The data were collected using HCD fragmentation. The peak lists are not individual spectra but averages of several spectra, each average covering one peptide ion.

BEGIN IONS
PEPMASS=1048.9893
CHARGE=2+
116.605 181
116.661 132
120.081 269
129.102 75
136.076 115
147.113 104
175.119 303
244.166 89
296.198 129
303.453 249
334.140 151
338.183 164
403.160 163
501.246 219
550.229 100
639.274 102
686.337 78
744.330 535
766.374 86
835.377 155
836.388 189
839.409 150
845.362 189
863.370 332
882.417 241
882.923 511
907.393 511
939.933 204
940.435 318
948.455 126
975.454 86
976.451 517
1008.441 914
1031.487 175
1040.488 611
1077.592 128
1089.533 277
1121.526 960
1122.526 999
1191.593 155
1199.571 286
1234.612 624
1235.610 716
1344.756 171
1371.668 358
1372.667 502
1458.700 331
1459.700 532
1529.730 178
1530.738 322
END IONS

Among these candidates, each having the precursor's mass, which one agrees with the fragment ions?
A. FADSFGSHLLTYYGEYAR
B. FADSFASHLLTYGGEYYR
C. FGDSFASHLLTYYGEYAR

B, FADSFASHLLTYGGEYYR.

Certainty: near certain, 99%
Fragment annotation:
120.081  F immonium
136.076  Y immonium
175.119  y1
334.140  b3
338.183  y2
403.160  b4-H2O
501.246  y3
550.229  b5-H2O
639.274  b6
686.337  y11²⁺
744.330  y6
835.377  a8
845.362  b8-H2O
863.370  b8
882.417  y15²⁺
907.393  y7
939.933  y16²⁺
940.435  y16²⁺ M+1
948.455  a9
975.454  y17²⁺
976.451  b9
1008.441  y8
1089.533  b10
1121.526  y9
1122.526  y9 M+1
1234.612  y10
1235.610  y10 M+1
1371.668  y11
1372.667  y11 M+1
1458.700  y12
1459.700  y12 M+1
1529.730  y13
1530.738  y13 M+1